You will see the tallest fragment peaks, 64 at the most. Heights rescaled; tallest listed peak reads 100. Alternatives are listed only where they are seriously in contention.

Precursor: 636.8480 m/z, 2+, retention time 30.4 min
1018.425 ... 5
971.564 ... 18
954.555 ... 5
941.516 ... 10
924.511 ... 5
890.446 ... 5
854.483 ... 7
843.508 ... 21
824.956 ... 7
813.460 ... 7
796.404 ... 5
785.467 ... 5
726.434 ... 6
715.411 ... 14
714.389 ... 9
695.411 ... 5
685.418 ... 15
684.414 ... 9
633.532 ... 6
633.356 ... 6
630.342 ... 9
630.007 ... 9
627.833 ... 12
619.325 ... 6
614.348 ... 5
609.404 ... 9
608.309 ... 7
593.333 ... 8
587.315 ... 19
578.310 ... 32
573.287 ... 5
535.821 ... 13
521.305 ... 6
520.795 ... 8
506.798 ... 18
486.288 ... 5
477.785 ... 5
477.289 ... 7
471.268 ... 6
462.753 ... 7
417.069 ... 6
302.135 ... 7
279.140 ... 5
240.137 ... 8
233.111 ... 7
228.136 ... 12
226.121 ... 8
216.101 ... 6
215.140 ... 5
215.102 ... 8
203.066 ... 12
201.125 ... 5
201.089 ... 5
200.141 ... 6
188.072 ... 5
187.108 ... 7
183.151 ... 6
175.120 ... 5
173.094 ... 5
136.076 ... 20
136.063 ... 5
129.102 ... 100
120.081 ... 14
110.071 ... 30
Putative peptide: SDVQKRVQVDV
Confidence: 99%
Other candidates: none found
Modifications: none | Monoisotopic mass: 1271.6834 Da | Precursor error: -1.5 ppm | Share of listed intensity explained: 29% | Cleavages seen: 10 of 10 | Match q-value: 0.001 | Protein: Transcription intermediary factor 1-beta (TRIM28, Q13263) | Protein positions: 285-295 | Protein's organism: Homo sapiens | Precursor neutral mass: 1271.681 Da | Stretches of unproven order: none
Assignments:
b2	203.066
y2-H2O	215.102
y2	233.111
b3	302.135
b8-NH3++	462.753
y8++	486.288
b9++	520.795
y9++	535.821
b10++	578.310
y10++	593.333
b6	714.389
y6	715.411
a7	785.467
b7	813.460
y7	843.508
b8	941.516
y8	971.564

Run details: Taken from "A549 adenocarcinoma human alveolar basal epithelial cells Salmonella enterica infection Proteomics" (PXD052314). The study covers Escherichia coli and Homo sapiens. Sample details: strain: A549; material: cells. Peptides analyzed as is, no protease digest. Data were collected with HCD fragmentation on Orbitrap Exploris 480.